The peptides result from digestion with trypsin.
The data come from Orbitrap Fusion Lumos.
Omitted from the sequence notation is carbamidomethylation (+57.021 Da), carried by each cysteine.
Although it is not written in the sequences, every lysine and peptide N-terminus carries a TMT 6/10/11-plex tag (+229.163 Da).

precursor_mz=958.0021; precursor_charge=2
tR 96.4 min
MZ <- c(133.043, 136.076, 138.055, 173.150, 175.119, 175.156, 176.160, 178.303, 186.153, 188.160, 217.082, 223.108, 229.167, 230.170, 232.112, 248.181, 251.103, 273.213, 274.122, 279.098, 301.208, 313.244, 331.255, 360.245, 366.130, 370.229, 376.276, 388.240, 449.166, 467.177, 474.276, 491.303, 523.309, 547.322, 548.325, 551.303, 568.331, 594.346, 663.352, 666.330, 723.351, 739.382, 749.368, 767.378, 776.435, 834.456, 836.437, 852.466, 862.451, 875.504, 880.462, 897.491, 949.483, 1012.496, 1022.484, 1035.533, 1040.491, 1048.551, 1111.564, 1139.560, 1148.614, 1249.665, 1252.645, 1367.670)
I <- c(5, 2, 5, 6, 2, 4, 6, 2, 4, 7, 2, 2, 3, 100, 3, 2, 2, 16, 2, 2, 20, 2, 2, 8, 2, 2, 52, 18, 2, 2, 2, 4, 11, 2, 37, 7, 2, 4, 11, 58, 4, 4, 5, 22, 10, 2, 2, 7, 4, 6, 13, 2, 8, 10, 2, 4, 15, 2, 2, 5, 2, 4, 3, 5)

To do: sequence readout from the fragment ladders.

Since the precursor at m/z 958.0021 has charge 2+, its neutral mass is 1913.990 Da.

y series | from C-terminus | start H2O + H+ (19.018):
y1 376.276: +357.258 = K(+229.16)
y2 491.303: +115.027 = D
y3 548.325: +57.022 = G
y4 663.352: +115.027 = D
y5 776.435: +113.083 = L/I
y6 875.504: +99.069 = V
y7 1035.533: +160.029 = C(+57.02)
y8 1148.614: +113.081 = L/I
y9 1249.665: +101.051 = T
Delta (MH+ - last y): 665.33 = unidentified residues

In the b series, reading runs from the N-terminus and begins at a proton (1.007):
b1 301.208: +300.201 = A with the terminal +229.16
b2 388.240: +87.032 = S
b3 551.303: +163.063 = Y
b4 666.330: +115.027 = D
b5 767.378: +101.048 = T
b6 880.462: +113.084 = L/I
b7 1040.491: +160.029 = C(+57.02)
b8 1139.560: +99.069 = V
b9 1252.645: +113.085 = L/I
b10 1367.670: +115.025 = D
Whole peptide (MH+, less water) minus the last b ion: 529.32 = unidentified residues

The peptide that matches is ASYDTLCVLDGDK, with a calculated mass of 1913.981 Da. The ladders do not distinguish L from I.

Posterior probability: 0.99
Annotation:
133.043: imm C(cam)
136.076: imm Y
217.082: int(DT)
223.108: int(SY-CO)
230.170: tag ion
251.103: int(SY)
273.213: a1+
274.122: int(LC)
279.098: int(YD)
301.208: b1+
360.245: a2+
366.130: int(SYD)
370.229: b2-H2O+
376.276: y1+
388.240: b2+
467.177: int(SYDT)
474.276: y2-NH3+
491.303: y2+
523.309: a3+
548.325: y3+
551.303: b3+
663.352: y4+
666.330: b4+
739.382: a5+
749.368: b5-H2O+
767.378: b5+
776.435: y5+
852.466: a6+
862.451: b6-H2O+
875.504: y6+
880.462: b6+
949.483: p-NH3++
1012.496: a7+
1022.484: b7-H2O+
1035.533: y7+
1040.491: b7+
1111.564: a8+
1139.560: b8+
1148.614: y8+
1249.665: y9+
1252.645: b9+
1367.670: b10+